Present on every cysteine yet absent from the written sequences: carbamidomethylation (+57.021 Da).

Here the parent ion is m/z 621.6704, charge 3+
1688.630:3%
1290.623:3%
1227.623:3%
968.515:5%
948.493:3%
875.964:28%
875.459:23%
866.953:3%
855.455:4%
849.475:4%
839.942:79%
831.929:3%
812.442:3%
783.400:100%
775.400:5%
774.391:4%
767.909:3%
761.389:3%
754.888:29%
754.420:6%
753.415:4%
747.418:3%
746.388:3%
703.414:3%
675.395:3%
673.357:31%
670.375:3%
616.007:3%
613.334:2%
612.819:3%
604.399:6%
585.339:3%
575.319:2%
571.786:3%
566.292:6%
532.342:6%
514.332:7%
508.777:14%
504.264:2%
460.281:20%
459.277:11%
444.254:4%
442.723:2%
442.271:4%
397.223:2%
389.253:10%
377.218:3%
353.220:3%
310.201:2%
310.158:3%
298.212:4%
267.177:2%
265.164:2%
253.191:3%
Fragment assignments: 389.253: y3 +ITR; 444.254: y7^2; 508.777: y8^2 +E; 566.292: y9^2 +D; 673.357: y11^2 +TL; 754.888: y12^2 +Y; 783.400: y13^2 +G; 839.942: y14^2 +L; 875.459: y15^2 +A; 298.212: b3 +LAL; 1227.623: y10-NH3; 774.391: y13-H2O^2; 866.953: y15-NH3^2; 875.964: y15^2 M+1
Sequences that fit:
1. LALGYTLDELRNDITR [very strong]
Modifications: none
Formula: C81H135N23O27
Calculated mass: 1861.9898 Da
Bonds covered: 9 of 15
From protein: Carbamoyl phosphate synthase large chain (carB, Q1D6Y8)
Location: 326-341
Neutral mass: 1861.989 Da
Order taken from the database: T6-L7, L10-D13, I14-R16

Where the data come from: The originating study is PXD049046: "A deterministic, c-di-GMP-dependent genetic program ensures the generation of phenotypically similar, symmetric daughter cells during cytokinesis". Source organism: Myxococcus xanthus. Cells with biotin 100 µM and cephalexin 35 µg/ml for 4 h; RIPA lysis, streptavidin bead enrichment, on-bead trypsin digest, C18 desalting; nanoLC C18 40 min gradient, Orbitrap Exploris 480, data-dependent acquisition. The proteins underwent trypsin digestion. Fragmentation was carried out by HCD, with Orbitrap Exploris 480 as the instrument.